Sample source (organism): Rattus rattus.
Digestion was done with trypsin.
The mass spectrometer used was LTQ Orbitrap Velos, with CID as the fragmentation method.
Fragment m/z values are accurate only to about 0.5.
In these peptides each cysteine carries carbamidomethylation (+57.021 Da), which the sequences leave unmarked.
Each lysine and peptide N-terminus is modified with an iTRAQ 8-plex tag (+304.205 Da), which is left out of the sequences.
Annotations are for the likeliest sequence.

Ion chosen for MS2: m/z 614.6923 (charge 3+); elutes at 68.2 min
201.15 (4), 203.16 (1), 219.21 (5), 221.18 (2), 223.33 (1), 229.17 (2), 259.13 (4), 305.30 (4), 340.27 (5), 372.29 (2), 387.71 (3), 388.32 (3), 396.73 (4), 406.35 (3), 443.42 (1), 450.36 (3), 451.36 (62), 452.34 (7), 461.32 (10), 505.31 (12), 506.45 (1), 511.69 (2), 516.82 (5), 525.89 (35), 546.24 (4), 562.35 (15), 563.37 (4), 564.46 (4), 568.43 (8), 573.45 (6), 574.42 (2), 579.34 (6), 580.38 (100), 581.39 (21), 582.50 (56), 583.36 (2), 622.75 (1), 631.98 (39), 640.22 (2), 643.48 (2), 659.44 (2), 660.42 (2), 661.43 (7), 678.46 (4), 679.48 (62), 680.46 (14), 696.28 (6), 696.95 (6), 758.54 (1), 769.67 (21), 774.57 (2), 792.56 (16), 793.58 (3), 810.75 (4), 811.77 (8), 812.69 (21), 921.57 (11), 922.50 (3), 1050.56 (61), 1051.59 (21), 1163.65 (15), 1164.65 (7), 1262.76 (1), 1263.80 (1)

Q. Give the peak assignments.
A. y1 +K (451.36), y2 +E (580.38), y3 +V (679.48), y4 +I (792.56), b1 +T (406.35), b2 +V (505.31), b9 (1262.76), b9++ (631.98), y2-H2O (562.35), a3 (564.46), y5++ or b6++ (461.32), y6++ or b7++ (525.89), y7++ or b8++ (582.50), y5 or b6 (921.57), b7 or y6 (1050.56), y7 or b8 (1163.65), y1 iso1 (452.34), b2 iso1 (506.45), y2 iso1 (581.39), y3 iso1 (680.46), y4 iso1 (793.58)

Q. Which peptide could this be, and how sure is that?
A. TVSSLEEIVEK (confidence 99%)

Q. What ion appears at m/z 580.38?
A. At m/z 580.38 the ion is y2, which denotes the last 2 residues (EK), charge 1+.

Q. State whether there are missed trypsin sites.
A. Zero missed sites.